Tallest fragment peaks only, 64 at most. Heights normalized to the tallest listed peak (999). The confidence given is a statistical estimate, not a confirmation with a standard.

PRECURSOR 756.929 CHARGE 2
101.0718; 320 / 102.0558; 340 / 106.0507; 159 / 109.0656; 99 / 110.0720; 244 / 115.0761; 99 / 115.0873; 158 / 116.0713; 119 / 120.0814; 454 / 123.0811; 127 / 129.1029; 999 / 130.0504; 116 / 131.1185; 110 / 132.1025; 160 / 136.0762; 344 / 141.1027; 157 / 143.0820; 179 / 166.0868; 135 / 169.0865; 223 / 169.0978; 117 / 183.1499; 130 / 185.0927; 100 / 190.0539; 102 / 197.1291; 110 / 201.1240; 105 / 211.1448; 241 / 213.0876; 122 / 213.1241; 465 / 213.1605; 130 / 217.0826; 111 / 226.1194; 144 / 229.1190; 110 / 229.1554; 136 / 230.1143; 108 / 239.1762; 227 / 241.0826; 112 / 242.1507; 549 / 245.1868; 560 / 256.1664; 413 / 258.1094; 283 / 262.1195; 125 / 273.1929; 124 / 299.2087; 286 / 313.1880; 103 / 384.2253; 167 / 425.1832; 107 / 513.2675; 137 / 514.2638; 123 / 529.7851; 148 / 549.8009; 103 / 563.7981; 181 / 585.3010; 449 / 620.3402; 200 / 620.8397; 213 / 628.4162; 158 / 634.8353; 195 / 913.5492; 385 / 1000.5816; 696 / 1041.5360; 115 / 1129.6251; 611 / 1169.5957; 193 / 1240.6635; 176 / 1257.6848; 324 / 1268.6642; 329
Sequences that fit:
  AAIQESGVERQVLL, 0.99
Modifications: none | Elemental formula: C65H113N19O22 | Calculated mass: 1511.8308 Da | Share of listed intensity explained: 45% | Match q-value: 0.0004 | Precursor neutral mass: 1511.843 Da
Marked peaks: y9 at 1000.5816; y10 at 1129.6251; y2 at 245.1868; b11^2 at 585.3010; b3 at 256.1664; y8 at 913.5492; imm E at 102.0558; b12 at 1268.6642; y11 at 1257.6848; imm Q at 101.0718; y11-18^2 M+1 at 620.8397; y11-18^2 at 620.3402; b12^2 at 634.8353; b11 at 1169.5957; b2 at 143.0820; y11-17 at 1240.6635; b4 at 384.2253; y1 at 132.1025; a2 at 115.0873; y5 at 628.4162; b5 at 513.2675; b10 at 1041.5360; internal-AIQ at 313.1880

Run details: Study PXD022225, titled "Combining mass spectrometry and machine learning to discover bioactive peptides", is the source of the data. Species: Mus musculus. Recorded for this sample: material: brain; strain: C57BL/KS; genotype: Lepr db/+; health: lean control; time: age 15 weeks. Enzyme field: none; sample not digested. The experiment used HCD for fragmentation.